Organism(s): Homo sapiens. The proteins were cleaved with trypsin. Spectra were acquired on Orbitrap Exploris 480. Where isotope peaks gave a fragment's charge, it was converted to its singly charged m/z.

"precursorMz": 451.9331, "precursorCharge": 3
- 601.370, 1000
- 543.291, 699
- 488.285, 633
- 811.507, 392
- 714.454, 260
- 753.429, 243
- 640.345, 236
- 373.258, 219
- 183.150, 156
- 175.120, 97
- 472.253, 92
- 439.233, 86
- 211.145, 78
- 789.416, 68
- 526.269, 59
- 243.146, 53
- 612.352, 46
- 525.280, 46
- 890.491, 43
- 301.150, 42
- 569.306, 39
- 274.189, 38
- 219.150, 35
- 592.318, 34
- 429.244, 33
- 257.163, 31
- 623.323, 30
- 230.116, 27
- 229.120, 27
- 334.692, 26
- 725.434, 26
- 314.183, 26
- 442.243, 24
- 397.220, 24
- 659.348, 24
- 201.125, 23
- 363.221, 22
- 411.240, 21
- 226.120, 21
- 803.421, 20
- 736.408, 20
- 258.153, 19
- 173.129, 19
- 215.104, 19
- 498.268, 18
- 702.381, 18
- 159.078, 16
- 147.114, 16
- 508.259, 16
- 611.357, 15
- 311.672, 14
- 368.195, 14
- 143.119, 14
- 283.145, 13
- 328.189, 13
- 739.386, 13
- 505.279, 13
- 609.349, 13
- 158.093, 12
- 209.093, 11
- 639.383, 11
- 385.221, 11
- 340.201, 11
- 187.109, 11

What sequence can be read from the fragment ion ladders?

Precursor m/z 451.9331 at 3+ works out to 1352.777 Da neutral mass.

y series, C-terminal residue first, counted from water plus a proton (19.018):
y1 175.120: +156.102 = R
y2 274.189: +99.069 = V
y3 373.258: +99.069 = V
y4 488.285: +115.027 = D
y5 601.370: +113.085 = L/I
y6 714.454: +113.084 = L/I
y7 811.507: +97.053 = P
Last y ion to MH+: 542.28 = unidentified residues

b-ion series, N-terminus onward, starting at 1.007 (a proton):
b2 243.146: +242.139 = a gap, perhaps E + L/I, or K + N
b(n) 472.253: +229.107 = a gap, perhaps Q + T
b(n) 543.291: +71.038 = A
b(n) 640.345: +97.054 = P
b(n) 753.429: +113.084 = L/I

Partial sequence: <gap 242.139><gap 229.107>APLLDVVR. Any L could be I.

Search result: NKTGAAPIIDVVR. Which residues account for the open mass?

NK accounts for the 242.139 gap (calc. 242.138).
TGA accounts for the 229.107 gap (calc. 229.106).
Whole peptide: calculated 1352.778 Da, measured 1352.777.

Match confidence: 0.99
Fragment matches: y1-NH3 = 158.093, int TG = 159.078, y1 = 175.120, int PI-CO = 183.150, int DV-CO = 187.109, int ID-CO = 201.125, int PI = 211.145, int DV = 215.104, b2-NH3 = 226.120, int ID = 229.120, int TGA = 230.116, b2 = 243.146, y2-NH3 = 257.163, y2 = 274.189, int TGAA = 301.150, b7-H2O++ = 311.672, int IDV = 328.189, y3 = 373.258, b5 = 472.253, y4 = 488.285, b6-H2O = 525.280, b6-NH3 = 526.269, b6 = 543.291, y5 = 601.370, a7 = 612.352, b7-NH3 = 623.323, b7 = 640.345, y6 = 714.454, a8 = 725.434, b8-NH3 = 736.408, b8 = 753.429, y7 = 811.507